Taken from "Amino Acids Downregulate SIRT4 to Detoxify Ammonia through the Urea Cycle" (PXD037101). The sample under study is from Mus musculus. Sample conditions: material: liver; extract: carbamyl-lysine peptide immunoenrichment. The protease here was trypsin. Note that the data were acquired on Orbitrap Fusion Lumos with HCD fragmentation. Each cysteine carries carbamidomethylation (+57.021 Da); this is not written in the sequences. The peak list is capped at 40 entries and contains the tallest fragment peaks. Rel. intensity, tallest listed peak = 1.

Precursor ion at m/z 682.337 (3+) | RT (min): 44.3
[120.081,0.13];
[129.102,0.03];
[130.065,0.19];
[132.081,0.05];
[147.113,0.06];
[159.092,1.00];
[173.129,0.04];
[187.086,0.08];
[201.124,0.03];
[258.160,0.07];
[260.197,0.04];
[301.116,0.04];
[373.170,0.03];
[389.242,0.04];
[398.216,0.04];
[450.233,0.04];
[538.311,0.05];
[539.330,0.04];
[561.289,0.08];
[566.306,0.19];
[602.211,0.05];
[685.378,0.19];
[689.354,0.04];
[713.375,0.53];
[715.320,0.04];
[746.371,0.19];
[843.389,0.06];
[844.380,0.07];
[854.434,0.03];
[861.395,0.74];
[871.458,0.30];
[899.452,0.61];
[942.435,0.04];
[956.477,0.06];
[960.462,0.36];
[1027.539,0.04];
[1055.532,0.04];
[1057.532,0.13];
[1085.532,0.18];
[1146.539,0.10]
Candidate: RGPSPAFWWVN(+0.98)GQGDEIK (99%)
PTMs: deamidation on N11; Theoretical neutral mass: 2043.9803 Da; Matched intensity: 85%; Bonds covered: 12 of 17; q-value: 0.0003; From protein: Acyl-coenzyme A synthetase ACSM1, mitochondrial (Acsm1, Q91VA0); Location: 64-81; Taxon: Mus musculus; Observed mass: 2043.989 Da
Peak identities: 147.11: y_1 | 260.20: y_2 | 389.24: y_3 | 561.29: y_5 | 689.35: y_6 | 746.37: y_7 | 861.40: y_8 | 960.46: y_9 | 1146.54: y_10 | 398.22: b_4 | 566.31: b_6 | 713.38: b_7 | 899.45: b_8 | 450.23: b_8²⁺ | 1085.53: b_9 | 129.10: y_1-H2O | 843.39: y_8-H2O | 844.38: y_8-NH3 | 538.31: a_6 | 685.38: a_7 | 871.46: a_8 | 301.12: internal N(+0.98)GQ | 373.17: internal WW | 120.08: Imm-F | 159.09: Imm-W